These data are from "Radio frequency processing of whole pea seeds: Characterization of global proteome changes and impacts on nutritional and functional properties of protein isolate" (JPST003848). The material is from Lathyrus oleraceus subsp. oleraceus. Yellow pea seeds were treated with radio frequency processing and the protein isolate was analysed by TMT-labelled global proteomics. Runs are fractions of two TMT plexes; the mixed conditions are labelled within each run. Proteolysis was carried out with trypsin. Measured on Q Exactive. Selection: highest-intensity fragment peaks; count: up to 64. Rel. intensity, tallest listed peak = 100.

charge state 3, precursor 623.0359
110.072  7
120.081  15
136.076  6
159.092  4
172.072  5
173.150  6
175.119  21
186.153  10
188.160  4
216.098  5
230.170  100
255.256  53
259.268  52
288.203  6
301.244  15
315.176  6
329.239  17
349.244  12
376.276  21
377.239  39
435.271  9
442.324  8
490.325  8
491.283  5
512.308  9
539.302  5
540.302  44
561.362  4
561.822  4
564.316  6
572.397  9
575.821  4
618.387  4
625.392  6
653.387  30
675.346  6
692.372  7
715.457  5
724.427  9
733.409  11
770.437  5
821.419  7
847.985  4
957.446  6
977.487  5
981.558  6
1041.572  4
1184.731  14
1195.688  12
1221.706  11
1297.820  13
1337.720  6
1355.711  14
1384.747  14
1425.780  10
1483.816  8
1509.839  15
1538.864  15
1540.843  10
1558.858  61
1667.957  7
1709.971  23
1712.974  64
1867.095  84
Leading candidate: none found